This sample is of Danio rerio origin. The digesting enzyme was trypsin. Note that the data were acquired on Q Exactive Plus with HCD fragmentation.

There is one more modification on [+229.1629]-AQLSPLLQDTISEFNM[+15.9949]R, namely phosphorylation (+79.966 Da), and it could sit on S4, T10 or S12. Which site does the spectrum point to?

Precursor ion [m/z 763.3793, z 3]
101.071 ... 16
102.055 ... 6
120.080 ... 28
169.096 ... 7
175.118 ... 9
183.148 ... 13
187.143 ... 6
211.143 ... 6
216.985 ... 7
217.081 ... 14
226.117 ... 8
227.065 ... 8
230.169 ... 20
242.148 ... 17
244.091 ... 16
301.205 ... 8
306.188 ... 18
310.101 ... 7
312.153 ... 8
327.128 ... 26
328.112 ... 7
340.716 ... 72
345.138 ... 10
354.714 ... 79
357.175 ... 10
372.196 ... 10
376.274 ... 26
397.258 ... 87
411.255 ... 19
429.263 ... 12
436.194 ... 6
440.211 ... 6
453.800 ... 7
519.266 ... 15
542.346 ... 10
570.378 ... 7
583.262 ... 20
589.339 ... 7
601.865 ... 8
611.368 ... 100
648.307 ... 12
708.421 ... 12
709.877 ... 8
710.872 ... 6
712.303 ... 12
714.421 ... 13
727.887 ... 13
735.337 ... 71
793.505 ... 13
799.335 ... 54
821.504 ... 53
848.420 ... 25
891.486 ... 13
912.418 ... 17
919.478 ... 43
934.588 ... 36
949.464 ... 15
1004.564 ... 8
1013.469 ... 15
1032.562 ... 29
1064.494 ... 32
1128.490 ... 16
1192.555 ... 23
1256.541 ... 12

Assigned site S4: [+229.1629]-AQLS[+79.9663]PLLQDTISEFNM[+15.9949]R. A fit to b6 at 919.478, b7 at 1032.562 and y9 at 1128.490 is obtained with S4 and not with T10. Looking at y6 at 799.335, b6 at 919.478 and b7 at 1032.562, the match is with S4, not with S12.

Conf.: confident, 99%
Explained peaks: Q immonium at 101.07, E immonium at 102.06, F immonium at 120.08, y1 at 175.12, cleaved tag at 230.17, b1 at 301.21, int(QDT-H2O) at 327.13, int(QDT) at 345.14, int(LQD) at 357.18, y3-CH4SO at 372.20, b2-H2O at 411.26, b2 at 429.26, y3 at 436.19, y4-CH4SO at 519.27, b3 at 542.35, y4 at 583.26, b4-H3PO4 at 611.37, y5-CH4SO at 648.31, b5-H3PO4 at 708.42, y5 at 712.30, y6-CH4SO at 735.34, y6 at 799.34, b6-H3PO4 at 821.50, y7-CH4SO at 848.42, a6 at 891.49, y7 at 912.42, b6 at 919.48, b7-H3PO4 at 934.59, y8-CH4SO at 949.46, a7 at 1004.56, y8 at 1013.47, b7 at 1032.56, y9-CH4SO at 1064.49, y9 at 1128.49, y10-CH4SO at 1192.56, y10 at 1256.54